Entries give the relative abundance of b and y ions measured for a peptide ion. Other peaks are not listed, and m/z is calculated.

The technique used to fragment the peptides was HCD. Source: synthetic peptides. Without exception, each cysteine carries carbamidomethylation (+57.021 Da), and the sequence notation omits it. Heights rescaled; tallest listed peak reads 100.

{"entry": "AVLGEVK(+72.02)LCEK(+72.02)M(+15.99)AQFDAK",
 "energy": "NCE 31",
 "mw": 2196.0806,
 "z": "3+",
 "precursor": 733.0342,
 "m_z": [147.113,171.113,218.150,284.197,333.177,341.218,413.692,441.768,470.261,480.245,513.750,521.784,569.329,608.304,679.341,714.828,769.445,814.887,826.376,882.529,932.963,1013.995,1026.492,1155.535,1171.603],
 "ab": [44,100,44,21,22,4,2,2,9,36,10,1,8,16,38,1,17,1,28,12,4,3,34,10,1],
 "label": ["y1","b2","y2","b3","y3","b4","y7^2+","b8^2+","b5","y4","y8^2+","b9^2+","b6","y5","y6","y11^2+","b7","y12^2+","y7","b8","b15^2+","y16^2+","y8","y9","b10"]}

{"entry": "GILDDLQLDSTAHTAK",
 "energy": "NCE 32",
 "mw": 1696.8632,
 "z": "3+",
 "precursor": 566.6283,
 "m_z": [147.113,171.113,218.150,284.197,314.674,319.198,358.190,456.257,472.246,514.251,527.294,536.275,628.341,650.331,690.344,707.844,715.373,764.386,830.400,943.484,983.504,1070.536,1071.543,1184.627],
 "ab": [36,100,19,8,2,27,6,25,9,12,10,15,21,13,4,19,53,38,86,73,1,2,26,1],
 "label": ["y1","b2","y2","b3","y6^2+","y3","y7^2+","y4","y9^2+","b5","y5","y10^2+","y6","y12^2+","b13^2+","y13^2+","y7","y14^2+","y8","y9","b9","b10","y10","y11"]}

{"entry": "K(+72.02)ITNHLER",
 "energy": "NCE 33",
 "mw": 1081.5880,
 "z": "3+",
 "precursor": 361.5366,
 "m_z": [175.119,277.656,304.162,314.207,334.677,385.201,415.255,417.246,441.743,529.298,554.305,668.347,769.395],
 "ab": [93,83,58,12,24,23,6,100,10,4,69,44,48],
 "label": ["y1","y4^2+","y2","b2","y5^2+","y6^2+","b3","y3","y7^2+","b4","y4","y5","y6"]}

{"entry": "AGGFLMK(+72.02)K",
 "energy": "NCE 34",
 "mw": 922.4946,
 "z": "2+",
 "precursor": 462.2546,
 "m_z": [129.066,147.113,186.087,296.180,333.156,347.229,369.715,446.240,478.269,591.353,738.422,795.443,852.465],
 "ab": [36,17,25,5,5,100,2,4,92,86,11,22,36],
 "label": ["b2","y1","b3","y4^2+","b4","y2","y5^2+","b5","y3","y4","y5","y6","y7"]}

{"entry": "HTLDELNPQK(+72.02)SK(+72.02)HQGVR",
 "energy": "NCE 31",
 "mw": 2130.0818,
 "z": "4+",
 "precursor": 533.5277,
 "m_z": [175.119,239.114,274.187,298.667,352.198,436.905,442.241,459.267,467.225,474.920,512.595,542.299,596.267,596.326,606.328,654.855,709.352,711.876,768.418,796.442,823.394,883.474,1083.591,1211.649,1308.702],
 "ab": [36,18,10,7,2,70,10,18,23,5,2,39,69,14,9,100,36,6,21,3,12,15,16,2,1],
 "label": ["y1","b2","y2","y5^2+","b3","y10^3+","y7^2+","y4","b4","y11^3+","b12^3+","y8^2+","b5","y5","y9^2+","y10^2+","b6","y11^2+","y12^2+","y6","b7","y7","y8","y9","y10"]}

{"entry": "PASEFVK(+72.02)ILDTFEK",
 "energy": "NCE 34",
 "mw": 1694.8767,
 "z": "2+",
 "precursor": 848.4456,
 "m_z": [147.113,169.097,256.129,276.155,385.172,416.216,423.224,472.758,524.271,532.240,582.829,631.309,637.337,639.298,752.383,831.425,865.467,944.509,1057.593,1065.583,1164.651,1172.620,1273.667,1311.719,1440.762,1527.794,1598.831],
 "ab": [22,76,55,25,60,7,29,2,67,49,1,26,2,55,78,29,76,14,4,100,62,3,1,47,17,43,18],
 "label": ["y1","b2","b3","y2","b4","b7^2+","y3","b8^2+","y4","b5","y9^2+","b6","b11^2+","y5","y6","b7","y7","b8","b9","y8","y9","b10","b11","y10","y11","y12","y13"]}

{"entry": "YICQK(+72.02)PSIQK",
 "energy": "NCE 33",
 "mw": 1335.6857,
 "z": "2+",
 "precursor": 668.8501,
 "m_z": [147.113,275.171,277.155,388.255,475.287,572.340,772.456,900.515,1173.630,1190.587],
 "ab": [28,11,14,5,5,100,35,11,1,2],
 "label": ["y1","y2","b2","y3","y4","y5","y6","y7","y9","b9"]}

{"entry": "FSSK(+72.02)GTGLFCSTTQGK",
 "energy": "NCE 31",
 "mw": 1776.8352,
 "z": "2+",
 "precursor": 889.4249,
 "m_z": [147.113,204.134,235.108,332.193,433.241,499.253,534.288,621.320,622.784,680.325,781.351,1041.503,1098.525,1157.530,1256.594],
 "ab": [100,81,73,46,62,4,41,73,18,3,5,10,98,4,85],
 "label": ["y1","y2","b2","y3","y4","b9^2+","y5","y6","b11^2+","b6","y7","y9","y10","b10","y12"]}

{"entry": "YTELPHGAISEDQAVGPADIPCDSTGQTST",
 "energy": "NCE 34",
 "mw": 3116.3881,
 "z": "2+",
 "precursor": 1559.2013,
 "m_z": [741.357,798.378,869.415,982.499,1053.415,1069.531,1166.499,1313.601,1441.659,1506.638,1512.697,1611.765,1668.786,1951.903],
 "ab": [6,7,26,28,100,6,7,24,14,8,27,22,9,13],
 "label": ["b6","b7","b8","b9","y10","b10","y11","b12","b13","y15","b14","b15","b16","b19"]}

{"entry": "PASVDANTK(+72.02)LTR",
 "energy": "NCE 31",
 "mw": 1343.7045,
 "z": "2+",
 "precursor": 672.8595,
 "m_z": [169.097,175.119,256.129,276.167,355.198,389.251,438.251,535.280,589.367,624.333,690.414,804.457,875.495,990.521,1089.590,1176.622,1247.659],
 "ab": [86,86,63,17,11,24,6,3,5,7,11,25,55,100,21,65,30],
 "label": ["b2","y1","b3","y2","b4","y3","y7^2+","b10^2+","y4","y11^2+","y5","y6","y7","y8","y9","y10","y11"]}

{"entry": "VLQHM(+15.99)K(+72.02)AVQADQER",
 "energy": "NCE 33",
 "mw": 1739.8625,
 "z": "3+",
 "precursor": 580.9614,
 "m_z": [175.119,213.160,274.127,304.162,309.646,341.218,373.675,413.218,423.209,432.220,448.737,478.277,498.271,547.247,558.786,618.284,625.313,632.304,655.332,700.833,746.343,764.862,821.404,825.429,845.411,896.466,916.448,995.534,1116.564,1123.593,1263.600],
 "ab": [15,11,1,5,1,2,1,31,1,36,24,5,3,29,1,83,7,1,3,6,100,1,4,14,44,42,13,13,6,1,3],
 "label": ["y1","b2","y4^2+","y2","y5^2+","b3","y6^2+","b6^2+","y7^2+","y3","b7^2+","b4","b8^2+","y4","y9^2+","y5","b5","y10^2+","b11^2+","y11^2+","y6","y12^2+","y13^2+","b6","y7","b7","y8","b8","y9","b9","y10"]}

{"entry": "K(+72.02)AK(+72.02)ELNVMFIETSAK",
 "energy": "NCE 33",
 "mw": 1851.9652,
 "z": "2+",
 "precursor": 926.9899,
 "m_z": [147.113,272.160,406.230,472.277,535.272,601.319,648.356,795.425,926.465,1025.534,1139.577,1252.661,1381.703,1581.819,1652.856],
 "ab": [61,28,22,100,25,22,20,26,48,32,40,31,27,22,16],
 "label": ["y1","b2","y4","b3","y5","b4","y6","y7","y8","y9","y10","y11","y12","y13","y14"]}

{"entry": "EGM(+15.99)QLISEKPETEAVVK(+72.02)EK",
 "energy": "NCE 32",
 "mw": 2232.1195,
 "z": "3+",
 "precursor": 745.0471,
 "m_z": [147.113,187.071,276.155,334.107,462.165,476.271,575.249,575.340,601.319,629.803,665.367,674.408,680.327,688.333,729.888,745.445,773.404,775.365,780.367,829.946,874.488,879.435,886.488,950.517,975.536,1104.578,1201.631,1329.726,1545.801],
 "ab": [2,1,1,2,1,2,2,1,2,1,2,1,1,1,1,100,4,1,1,5,2,1,1,1,1,1,6,1,1],
 "label": ["y1","b2","y2","b3","b4","y3","b5","y4","y10^2+","b11^2+","y11^2+","y5","b12^2+","b6","y12^2+","y6","y13^2+","b7","b14^2+","y14^2+","y7","b16^2+","y15^2+","y16^2+","y8","y9","y10","y11","y13"]}

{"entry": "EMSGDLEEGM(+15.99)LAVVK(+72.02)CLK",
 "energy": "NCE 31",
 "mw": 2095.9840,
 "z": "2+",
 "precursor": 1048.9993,
 "m_z": [147.113,260.197,261.090,348.122,405.144,520.171,603.833,633.255,762.297,839.389,1279.518],
 "ab": [18,12,2,1,100,1,2,1,1,2,1],
 "label": ["y1","y2","b2","b3","b4","b5","y10^2+","b6","b7","b15^2+","b12"]}